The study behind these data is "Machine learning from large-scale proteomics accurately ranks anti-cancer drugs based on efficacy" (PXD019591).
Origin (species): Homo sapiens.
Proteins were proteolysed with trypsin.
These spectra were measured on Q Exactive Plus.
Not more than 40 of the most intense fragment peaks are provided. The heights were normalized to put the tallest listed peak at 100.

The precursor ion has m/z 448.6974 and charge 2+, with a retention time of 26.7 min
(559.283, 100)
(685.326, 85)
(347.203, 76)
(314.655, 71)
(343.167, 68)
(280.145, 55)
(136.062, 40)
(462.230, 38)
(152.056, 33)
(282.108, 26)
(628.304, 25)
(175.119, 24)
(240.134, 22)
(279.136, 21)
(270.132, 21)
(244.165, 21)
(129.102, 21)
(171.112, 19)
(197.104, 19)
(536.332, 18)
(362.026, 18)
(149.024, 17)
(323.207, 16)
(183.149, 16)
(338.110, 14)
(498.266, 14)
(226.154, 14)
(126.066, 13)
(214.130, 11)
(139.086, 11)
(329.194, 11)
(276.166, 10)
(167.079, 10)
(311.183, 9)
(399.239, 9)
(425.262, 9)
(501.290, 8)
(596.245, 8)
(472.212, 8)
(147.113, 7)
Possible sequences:
1) LGS(ph)PDATR (confidence 99%)
Formula: C33H58N11O16P
Cleavages seen: 6 of 7
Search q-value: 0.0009
From protein: Regulator of G-protein signaling 14 (RGS14, O43566)
Protein's organism: Homo sapiens
Neutral mass: 895.380 Da
Ions assigned:
y(5) 559.283
y(7)-H3PO4 685.326
y(3) 347.203
y(6)-H3PO4++ 314.655
y(7)-H3PO4++ 343.167
y(5)++ 280.145
y(4) 462.230
y(6)-H3PO4 628.304
y(1) 175.119
b(3)-H3PO4 240.134
b(2) 171.112
b(3) 338.110
y(3)-H2O 329.194
y(2) 276.166